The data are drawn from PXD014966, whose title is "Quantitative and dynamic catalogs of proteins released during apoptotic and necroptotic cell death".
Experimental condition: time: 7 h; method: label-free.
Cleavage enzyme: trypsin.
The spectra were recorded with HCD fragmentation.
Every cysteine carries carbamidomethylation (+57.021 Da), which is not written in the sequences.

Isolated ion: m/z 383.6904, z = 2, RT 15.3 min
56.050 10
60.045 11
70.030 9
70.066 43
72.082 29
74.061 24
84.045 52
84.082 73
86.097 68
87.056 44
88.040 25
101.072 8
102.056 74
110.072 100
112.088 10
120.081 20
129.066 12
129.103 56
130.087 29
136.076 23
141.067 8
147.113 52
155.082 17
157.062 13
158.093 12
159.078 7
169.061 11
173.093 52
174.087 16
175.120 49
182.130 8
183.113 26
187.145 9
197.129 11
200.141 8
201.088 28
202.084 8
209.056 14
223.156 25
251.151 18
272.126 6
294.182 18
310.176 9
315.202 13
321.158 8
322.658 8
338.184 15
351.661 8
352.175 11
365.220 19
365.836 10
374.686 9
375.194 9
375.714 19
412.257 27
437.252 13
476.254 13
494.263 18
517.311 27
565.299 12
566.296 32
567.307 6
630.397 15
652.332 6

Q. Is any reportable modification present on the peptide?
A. The answer is no.

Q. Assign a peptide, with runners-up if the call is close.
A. NSAEAFK
Match confidence: confident, 99%

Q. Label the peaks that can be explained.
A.
m/z 147.113: y1
m/z 294.182: y2
m/z 365.220: y3
m/z 494.263: y4
m/z 565.299: y5
m/z 652.332: y6
m/z 202.084: b2
m/z 129.103: y1-H2O
m/z 130.087: y1-NH3
m/z 476.254: y4-H2O
m/z 87.056: a1
m/z 174.087: a2
m/z 374.686: parent-H2O++
m/z 60.045: Imm-S
m/z 84.045: Imm-E-H2O
m/z 84.082: Imm-K-NH3
m/z 102.056: Imm-E
m/z 120.081: Imm-F

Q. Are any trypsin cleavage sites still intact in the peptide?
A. No missed cleavages.